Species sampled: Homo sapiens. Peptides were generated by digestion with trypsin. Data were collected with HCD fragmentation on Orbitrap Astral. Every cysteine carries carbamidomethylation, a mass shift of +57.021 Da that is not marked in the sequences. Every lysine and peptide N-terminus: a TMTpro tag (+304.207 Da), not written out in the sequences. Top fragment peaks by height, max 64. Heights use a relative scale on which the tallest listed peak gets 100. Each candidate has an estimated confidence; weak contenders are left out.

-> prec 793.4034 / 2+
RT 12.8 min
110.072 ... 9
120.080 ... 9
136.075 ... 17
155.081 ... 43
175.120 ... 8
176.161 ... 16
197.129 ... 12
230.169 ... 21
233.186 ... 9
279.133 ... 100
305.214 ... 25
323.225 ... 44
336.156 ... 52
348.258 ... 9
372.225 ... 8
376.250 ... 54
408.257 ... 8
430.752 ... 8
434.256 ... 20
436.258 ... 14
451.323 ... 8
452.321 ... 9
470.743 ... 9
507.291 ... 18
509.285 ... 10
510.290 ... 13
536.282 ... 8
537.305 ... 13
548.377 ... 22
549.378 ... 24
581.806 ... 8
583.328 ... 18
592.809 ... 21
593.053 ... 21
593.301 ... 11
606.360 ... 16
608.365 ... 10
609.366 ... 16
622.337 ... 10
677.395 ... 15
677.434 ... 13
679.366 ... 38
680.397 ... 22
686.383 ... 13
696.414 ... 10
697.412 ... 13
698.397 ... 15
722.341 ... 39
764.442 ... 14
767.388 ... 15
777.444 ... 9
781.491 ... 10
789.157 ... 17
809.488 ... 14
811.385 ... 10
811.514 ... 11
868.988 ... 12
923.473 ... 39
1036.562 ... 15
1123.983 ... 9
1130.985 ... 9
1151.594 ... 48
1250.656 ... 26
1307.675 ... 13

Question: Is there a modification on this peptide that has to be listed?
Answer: None to report.

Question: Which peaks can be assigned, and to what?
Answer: y2 279.133 | y3 336.156 | b1 434.256 | b3 622.337 | b4 679.366 | b6 923.473 | b7 1036.562 | b8 1151.594 | b9 1250.656 | b10 1307.675 | Y immonium 136.075 | intact tag 305.214

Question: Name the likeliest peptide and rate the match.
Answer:
#1 ETSGLMLDVGPY (99%)

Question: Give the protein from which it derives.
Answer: Phospholysine phosphohistidine inorganic pyrophosphate phosphatase (LHPP, Q9H008), residues 161 to 172.

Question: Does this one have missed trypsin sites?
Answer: No site was missed.

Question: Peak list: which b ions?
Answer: b1, b3, b4, b6, b7, b8, b9 and b10.

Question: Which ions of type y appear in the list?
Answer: y2 and y3.